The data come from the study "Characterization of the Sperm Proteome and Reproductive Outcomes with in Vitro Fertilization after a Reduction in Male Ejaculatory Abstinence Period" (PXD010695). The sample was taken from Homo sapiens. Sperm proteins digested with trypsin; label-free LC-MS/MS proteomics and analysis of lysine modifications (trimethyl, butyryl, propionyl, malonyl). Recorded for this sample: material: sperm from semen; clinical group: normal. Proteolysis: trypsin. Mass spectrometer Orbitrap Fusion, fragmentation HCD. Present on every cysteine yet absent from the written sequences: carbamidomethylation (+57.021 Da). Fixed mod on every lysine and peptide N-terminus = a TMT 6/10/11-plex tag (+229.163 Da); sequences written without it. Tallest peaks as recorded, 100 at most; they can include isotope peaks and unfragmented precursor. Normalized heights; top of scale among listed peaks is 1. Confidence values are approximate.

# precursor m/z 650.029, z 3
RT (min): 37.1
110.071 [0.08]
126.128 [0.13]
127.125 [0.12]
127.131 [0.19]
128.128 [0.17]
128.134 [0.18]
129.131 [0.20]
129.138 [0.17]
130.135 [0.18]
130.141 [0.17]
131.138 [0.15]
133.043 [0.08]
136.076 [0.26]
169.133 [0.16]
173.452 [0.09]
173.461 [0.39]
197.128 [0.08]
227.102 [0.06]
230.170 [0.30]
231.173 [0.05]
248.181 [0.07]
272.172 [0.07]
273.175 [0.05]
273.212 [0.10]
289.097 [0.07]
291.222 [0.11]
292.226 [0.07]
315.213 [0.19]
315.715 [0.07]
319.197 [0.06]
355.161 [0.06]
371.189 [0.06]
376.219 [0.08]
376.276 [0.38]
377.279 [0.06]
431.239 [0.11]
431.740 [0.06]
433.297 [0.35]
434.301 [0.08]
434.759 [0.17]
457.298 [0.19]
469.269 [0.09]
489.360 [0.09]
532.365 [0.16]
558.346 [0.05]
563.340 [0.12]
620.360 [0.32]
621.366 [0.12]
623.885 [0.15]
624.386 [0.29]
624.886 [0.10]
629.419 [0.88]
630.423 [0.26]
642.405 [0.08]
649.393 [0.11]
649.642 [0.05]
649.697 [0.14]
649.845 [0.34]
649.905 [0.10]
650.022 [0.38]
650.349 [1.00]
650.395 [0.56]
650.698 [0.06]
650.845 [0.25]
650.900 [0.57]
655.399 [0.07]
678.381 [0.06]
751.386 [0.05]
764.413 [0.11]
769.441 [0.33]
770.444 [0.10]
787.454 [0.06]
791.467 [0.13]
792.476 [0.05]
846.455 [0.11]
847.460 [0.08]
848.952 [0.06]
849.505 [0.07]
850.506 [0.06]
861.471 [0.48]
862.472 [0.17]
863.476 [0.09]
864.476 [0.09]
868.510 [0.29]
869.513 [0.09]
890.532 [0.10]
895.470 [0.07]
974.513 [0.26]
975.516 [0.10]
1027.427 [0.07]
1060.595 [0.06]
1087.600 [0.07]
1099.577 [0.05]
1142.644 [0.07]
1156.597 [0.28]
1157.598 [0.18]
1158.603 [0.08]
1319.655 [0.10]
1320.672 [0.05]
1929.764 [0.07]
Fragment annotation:
* 376.276 = y(1) +K
* 433.297 = y(2) +G
* 532.365 = y(3) +V
* 629.419 = y(4) +P
* 315.213 = y(4)++
* 849.505 = y(6) +GY
* 457.298 = b(2) +VQ
* 655.399 = b(4) +PT
* 769.441 = b(5) +N
* 868.510 = b(6) +V
* 1099.577 = b(8) +CA
* 1156.597 = b(9) +G
* 1319.655 = b(10) +Y
* 289.097 = int(CAG)
* 133.043 = C(cam) immonium
* 136.076 = Y immonium
* 230.170 = cleaved tag
* 126.128 = reporter
* 127.125 = reporter
* 127.131 = reporter
* 128.128 = reporter
* 128.134 = reporter
* 129.131 = reporter
* 129.138 = reporter
* 130.135 = reporter
* 130.141 = reporter
* 131.138 = reporter
* 231.173 = cleaved tag 13C
* 315.715 = y(4)++ 13C
* 377.279 = y(1) 13C
* 434.301 = y(2) 13C
* 630.423 = y(4) 13C
* 770.444 = b(5) 13C
* 850.506 = y(6) 13C
* 869.513 = b(6) 13C
* 1157.598 = b(9) 13C
* 1158.603 = b(9) 13C2
Putative IDs:
- VQPTNVCAGYPVGK (confidence 0.99)
Modifications: only the fixed ones; Chemical formula: C81[13C]8H144N20[15N]2O24S; Calculated monoisotopic mass: 1947.0654 Da; Intensity explained: 42%; Bonds covered: 10 of 13; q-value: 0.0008; Source protein: Acrosin (ACR, P10323); Protein's organism: Homo sapiens; Measured neutral mass: 1947.065 Da; Order taken from the database: V1-Q2, P3-T4, C7-A8